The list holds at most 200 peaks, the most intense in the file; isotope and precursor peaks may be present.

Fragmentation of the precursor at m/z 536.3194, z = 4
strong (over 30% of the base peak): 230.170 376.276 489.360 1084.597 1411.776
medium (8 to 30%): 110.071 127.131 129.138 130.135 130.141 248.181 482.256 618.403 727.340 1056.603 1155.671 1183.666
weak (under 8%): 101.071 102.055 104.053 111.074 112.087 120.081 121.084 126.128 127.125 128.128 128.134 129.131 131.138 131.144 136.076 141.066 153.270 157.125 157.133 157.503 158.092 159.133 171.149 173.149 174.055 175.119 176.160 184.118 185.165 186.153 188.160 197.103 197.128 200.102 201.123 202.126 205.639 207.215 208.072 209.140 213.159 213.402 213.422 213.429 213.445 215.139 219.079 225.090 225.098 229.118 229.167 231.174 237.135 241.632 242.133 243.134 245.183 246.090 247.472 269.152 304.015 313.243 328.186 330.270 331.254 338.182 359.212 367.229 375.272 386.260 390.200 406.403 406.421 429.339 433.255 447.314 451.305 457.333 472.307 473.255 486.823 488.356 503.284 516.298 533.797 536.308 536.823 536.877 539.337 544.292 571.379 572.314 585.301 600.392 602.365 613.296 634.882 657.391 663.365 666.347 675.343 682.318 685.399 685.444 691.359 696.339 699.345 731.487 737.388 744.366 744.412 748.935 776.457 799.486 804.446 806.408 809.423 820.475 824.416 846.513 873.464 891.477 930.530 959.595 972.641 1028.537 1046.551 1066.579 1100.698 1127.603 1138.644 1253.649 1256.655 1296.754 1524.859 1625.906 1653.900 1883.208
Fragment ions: 102.055 [Imm-E] | 104.053 [Imm-M] | 110.071 [Imm-H] | 111.074 [Imm-H 13C] | 126.128 [reporter ion] | 127.125 [reporter ion] | 127.131 [reporter ion] | 128.128 [reporter ion] | 128.134 [reporter ion] | 129.131 [reporter ion] | 129.138 [reporter ion] | 130.135 [reporter ion] | 130.141 [reporter ion] | 131.138 [reporter ion] | 131.144 [reporter ion] | 184.118 [b1++] | 185.165 [int(VL-CO)] | 201.123 [int(LD-CO)] | 202.126 [int(LD-CO) 13C] | 213.159 [int(VL)] | 215.139 [int(LE-CO)] | 229.118 [int(LD)] | 230.170 [cleaved tag] | 231.174 [cleaved tag 13C] | 241.632 [b2++] | 242.133 [b2++ 13C] | 243.134 [int(LE)] | 245.183 [y2++] | 246.090 [int(MN)] | 328.186 [int(VLD)] | 367.229 [b1] | 376.276 [y1] | 429.339 [int(K[+229.1629]V-CO)] | 457.333 [int(K[+229.1629]V)] | 472.307 [int(NK[+229.1629])] | 482.256 [b2] | 489.360 [y2] | 533.797 [b5-H2O++] | 571.379 [int(NK[+229.1629]V)] | 585.301 [a3] | 600.392 [y3-H2O] | 613.296 [b3] | 618.403 [y3] | 685.444 [int(K[+229.1629]VLD)] | 699.345 [a4] | 727.340 [b4] | 731.487 [y4] | 846.513 [y5] | 959.595 [y6] | 1056.603 [a5] | 1066.579 [b5-H2O] | 1084.597 [b5] | 1155.671 [a6] | 1183.666 [b6] | 1296.754 [b7] | 1411.776 [b8] | 1524.859 [b9] | 1625.906 [a10] | 1653.900 [b10]
Match: [+229.1629]-HDMNK[+229.1629]VLDLELK[+229.1629]
Posterior probability: 0.99
Calculated mass: 2141.2487 Da; Precursor mass error: -0.1 ppm; Cleavages seen: 11 of 11; Source protein: Annexin A1 (ANXA1, P04083); Residues: 246-257; Measured neutral mass: 2141.248 Da; Order not fixed by the main ion series: none

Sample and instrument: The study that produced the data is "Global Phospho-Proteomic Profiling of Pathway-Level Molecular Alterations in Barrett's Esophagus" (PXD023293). This sample is of Homo sapiens origin. Digest: trypsin. Acquisition instrument: Q Exactive HF-X. Fragment m/z values are singly charged equivalents where a charge could be assigned, and as recorded otherwise.